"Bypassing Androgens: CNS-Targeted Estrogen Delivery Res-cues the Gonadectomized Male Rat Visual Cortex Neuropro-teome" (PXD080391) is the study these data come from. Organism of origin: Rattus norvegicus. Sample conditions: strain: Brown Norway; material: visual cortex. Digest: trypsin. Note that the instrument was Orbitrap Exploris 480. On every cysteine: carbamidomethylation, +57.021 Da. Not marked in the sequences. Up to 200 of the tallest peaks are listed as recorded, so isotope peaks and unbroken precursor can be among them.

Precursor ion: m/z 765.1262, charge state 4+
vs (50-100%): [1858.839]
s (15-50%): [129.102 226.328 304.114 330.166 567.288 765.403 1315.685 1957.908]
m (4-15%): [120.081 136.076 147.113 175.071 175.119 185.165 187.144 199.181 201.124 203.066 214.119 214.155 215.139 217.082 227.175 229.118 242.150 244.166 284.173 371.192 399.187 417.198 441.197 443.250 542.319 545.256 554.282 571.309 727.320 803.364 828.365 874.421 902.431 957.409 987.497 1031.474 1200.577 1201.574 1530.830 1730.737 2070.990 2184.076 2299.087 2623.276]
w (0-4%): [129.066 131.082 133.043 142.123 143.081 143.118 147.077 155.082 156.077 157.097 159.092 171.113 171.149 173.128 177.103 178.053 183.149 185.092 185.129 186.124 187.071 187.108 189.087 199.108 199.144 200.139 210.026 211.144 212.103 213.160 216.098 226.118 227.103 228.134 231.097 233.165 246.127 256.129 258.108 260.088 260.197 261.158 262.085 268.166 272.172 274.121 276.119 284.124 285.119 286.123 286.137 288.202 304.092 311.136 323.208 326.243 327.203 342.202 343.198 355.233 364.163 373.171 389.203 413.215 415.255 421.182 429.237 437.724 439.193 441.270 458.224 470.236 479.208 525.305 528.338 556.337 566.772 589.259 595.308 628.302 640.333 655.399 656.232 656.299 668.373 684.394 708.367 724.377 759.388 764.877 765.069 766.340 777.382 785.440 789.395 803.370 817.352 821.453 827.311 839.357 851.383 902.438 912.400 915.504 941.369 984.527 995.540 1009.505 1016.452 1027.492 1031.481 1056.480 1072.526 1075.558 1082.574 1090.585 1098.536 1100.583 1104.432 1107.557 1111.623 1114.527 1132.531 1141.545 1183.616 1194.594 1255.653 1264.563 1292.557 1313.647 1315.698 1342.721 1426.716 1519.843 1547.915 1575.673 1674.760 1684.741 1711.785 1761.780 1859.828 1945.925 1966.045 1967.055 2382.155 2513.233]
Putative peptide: SDTLQITDLLVPGSREEFVETCPGEHK
Certainty: 99%
Mods: only the fixed ones | Share of listed intensity explained: 60% | Cleavages seen: 20 of 26
Peak assignments: 120.08 = immonium F, 129.10 = y1-H2O, 133.04 = immonium C(cam), 147.11 = y1, 155.08 = int(PG), 175.07 = a2, 185.17 = int(LV-CO), 187.07 = int(GE), 187.14 = int(TL-CO), 189.09 = int(DT-CO), 199.18 = int(LL-CO), 201.12 = int(DL-CO), 203.07 = b2, 213.16 = int(LV), 214.16 = int(LQ-CO), 215.14 = int(TL), 217.08 = int(DT), 227.18 = int(LL), 229.12 = int(DL), 231.10 = int(ET), 242.15 = int(LQ), 262.09 = int(TC), 276.12 = a3, 284.12 = int(PGE), 284.17 = y2, 304.11 = b3, 326.24 = int(LLV), 330.17 = int(DTL), 342.20 = int(DLL), 343.20 = int(TLQ), 355.23 = int(LQI), 364.16 = y6++, 389.20 = a4, 399.19 = b4-H2O, 413.22 = y3, 417.20 = b4, 421.18 = int(PGEH), 441.27 = int(DLLV), 443.25 = int(ITDL), 458.22 = int(DTLQ), 470.24 = y4, 479.21 = y8++, 545.26 = b5, 567.29 = y5, 640.33 = b6-H2O, 656.30 = int(PGSREE), 727.32 = y6, 759.39 = b7, 828.37 = y7, 874.42 = b8, 957.41 = y8, 987.50 = b9, 1027.49 = y18-NH3++, 1056.48 = y9, 1082.57 = b10-H2O, 1100.58 = b10, 1141.55 = y20-NH3++, 1200.58 = y21++, 1761.78 = y15, 1858.84 = y16, 1859.83 = y16 iso1, 1957.91 = y17, 2070.99 = y18, 2184.08 = y19, 2299.09 = y20, 2382.16 = y21-H2O, 2513.23 = y22, 2623.28 = y23-H2O